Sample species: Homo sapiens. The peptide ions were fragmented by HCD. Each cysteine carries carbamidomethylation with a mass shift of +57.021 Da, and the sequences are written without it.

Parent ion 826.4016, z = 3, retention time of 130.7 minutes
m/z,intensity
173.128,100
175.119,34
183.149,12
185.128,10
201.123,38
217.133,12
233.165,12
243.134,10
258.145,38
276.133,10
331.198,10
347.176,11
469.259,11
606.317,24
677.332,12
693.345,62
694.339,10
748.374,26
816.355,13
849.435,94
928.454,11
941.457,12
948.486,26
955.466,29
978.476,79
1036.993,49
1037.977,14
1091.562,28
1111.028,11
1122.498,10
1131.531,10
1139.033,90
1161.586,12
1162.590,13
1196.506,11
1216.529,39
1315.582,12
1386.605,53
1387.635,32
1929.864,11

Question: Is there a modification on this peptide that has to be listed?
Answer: Nope.

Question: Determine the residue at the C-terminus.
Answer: R, that is, arginine.

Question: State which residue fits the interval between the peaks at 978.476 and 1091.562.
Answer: The gap equals 113.086 and corresponds to leucine or isoleucine (L/I), which has a residue mass of 113.084.

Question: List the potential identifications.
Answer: SLGFYFDRDDVALEGVSHFFR
Confidence in the match: very strong
Alternative assignments: nothing close

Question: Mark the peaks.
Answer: 173.128 = a2 | 849.435 = y7 | 1139.033 = y19++ | 978.476 = y8 | 693.345 = y5 | 1036.993 = y17++ | 1216.529 = b10 | 258.145 = b3 | 201.123 = b2 | 175.119 = y1 | 955.466 = y16++ | 1091.562 = y9 | 606.317 = y4 | 1162.590 = y10 | 1315.582 = b11 | 469.259 = y3 | 347.176 = y5++ | 185.128 = internal AL | 243.134 = internal LE

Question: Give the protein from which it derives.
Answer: Ferritin light chain (FTL, P02792), residues 33 to 53.